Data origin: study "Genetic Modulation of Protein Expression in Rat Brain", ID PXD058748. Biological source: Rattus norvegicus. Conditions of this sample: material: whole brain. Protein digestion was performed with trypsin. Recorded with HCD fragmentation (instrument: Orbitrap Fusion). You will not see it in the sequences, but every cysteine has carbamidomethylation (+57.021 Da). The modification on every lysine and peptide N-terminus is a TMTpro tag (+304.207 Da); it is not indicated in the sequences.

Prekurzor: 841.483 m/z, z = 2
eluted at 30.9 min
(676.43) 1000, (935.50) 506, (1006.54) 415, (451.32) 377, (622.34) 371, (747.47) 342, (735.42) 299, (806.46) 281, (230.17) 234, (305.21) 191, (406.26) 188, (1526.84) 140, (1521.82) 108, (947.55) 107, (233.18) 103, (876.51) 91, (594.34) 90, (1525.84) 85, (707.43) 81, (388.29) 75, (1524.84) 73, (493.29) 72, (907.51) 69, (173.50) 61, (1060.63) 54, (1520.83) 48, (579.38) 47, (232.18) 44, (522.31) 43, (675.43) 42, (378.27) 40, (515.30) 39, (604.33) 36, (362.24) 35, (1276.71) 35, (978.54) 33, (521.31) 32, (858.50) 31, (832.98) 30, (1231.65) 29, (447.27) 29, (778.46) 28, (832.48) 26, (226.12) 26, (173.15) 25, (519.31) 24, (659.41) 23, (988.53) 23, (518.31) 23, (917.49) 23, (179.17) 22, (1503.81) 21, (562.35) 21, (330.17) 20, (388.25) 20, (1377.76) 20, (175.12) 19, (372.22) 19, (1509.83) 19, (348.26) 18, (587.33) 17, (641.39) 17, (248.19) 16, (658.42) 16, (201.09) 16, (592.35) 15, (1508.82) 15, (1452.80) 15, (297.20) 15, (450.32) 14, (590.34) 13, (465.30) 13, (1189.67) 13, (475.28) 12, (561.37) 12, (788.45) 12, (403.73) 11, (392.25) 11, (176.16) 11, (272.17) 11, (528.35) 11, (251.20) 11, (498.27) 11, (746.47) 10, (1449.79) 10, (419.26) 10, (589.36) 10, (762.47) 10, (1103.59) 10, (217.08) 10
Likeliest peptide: TSELAEAPQK 99%
Molecular formula: C61[13C]14H126N14[15N]4O24 | Monoisotopic mass: 1680.9543 Da | Matched intensity: 75% | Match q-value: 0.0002 | Source protein: Coiled coil domain containing 88A (Ccdc88a, A0ABK0LW68) | Protein's organism: Rattus norvegicus | Precursor neutral mass: 1680.951 Da | Order taken from the database: none
Marked peaks:
mz,ion
201.09,AE internal
217.08,SE internal
226.12,PQ internal
305.21,intact tag
330.17,SEL internal
378.27,a1+
406.26,b1+
451.32,y1+
465.30,a2+
475.28,b2-H2O+
493.29,b2+
561.37,y2-H2O+
562.35,y2-NH3+
579.38,y2+
594.34,a3+
604.33,b3-H2O+
622.34,b3+
658.42,y3-H2O+
659.41,y3-NH3+
676.43,y3+
707.43,a4+
735.42,b4+
747.47,y4+
778.46,a5+
788.45,b5-H2O+
806.46,b5+
832.48,p-H2O++
832.98,p-NH3++
858.50,y5-H2O+
876.51,y5+
907.51,a6+
917.49,b6-H2O+
935.50,b6+
947.55,y6+
978.54,a7+
988.53,b7-H2O+
1006.54,b7+
1060.63,y7+
1103.59,b8+
1189.67,y8+
1231.65,b9+
1276.71,y9+